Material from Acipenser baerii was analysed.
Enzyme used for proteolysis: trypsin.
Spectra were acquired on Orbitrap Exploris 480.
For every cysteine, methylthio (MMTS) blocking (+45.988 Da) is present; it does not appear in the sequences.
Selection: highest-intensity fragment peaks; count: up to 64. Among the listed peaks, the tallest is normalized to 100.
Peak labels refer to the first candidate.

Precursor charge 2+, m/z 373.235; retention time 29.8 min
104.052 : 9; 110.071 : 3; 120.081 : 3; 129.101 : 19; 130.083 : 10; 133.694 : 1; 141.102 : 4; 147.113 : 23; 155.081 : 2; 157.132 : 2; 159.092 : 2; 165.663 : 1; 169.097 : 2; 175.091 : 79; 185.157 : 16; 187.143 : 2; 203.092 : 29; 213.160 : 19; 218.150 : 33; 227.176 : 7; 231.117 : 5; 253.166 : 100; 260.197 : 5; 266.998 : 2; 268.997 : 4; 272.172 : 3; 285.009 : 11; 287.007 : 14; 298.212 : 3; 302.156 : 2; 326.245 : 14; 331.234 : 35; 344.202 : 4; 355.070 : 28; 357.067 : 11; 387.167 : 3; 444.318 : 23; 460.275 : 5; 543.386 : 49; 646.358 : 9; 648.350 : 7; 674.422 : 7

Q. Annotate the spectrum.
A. {"y(1) +K": 147.113, "y(2) +A": 218.150, "y(3) +L": 331.234, "y(4) +I": 444.318, "y(5) +V": 543.386, "y(6) +M": 674.422, "b(3) +AMV": 302.156, "y(1)-H2O": 129.101, "a(2)": 175.091, "internal VI": 213.160, "internal IL": 227.176, "internal MV": 231.117, "internal ILA": 298.212, "internal VIL": 326.245, "internal MVI": 344.202, "imm M": 104.052}

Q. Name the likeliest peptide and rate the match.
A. AMVILAK, high

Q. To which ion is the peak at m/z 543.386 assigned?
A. The peak at m/z 543.386 is the ion y(5), which here means the last 5 residues (VILAK), charge 1+.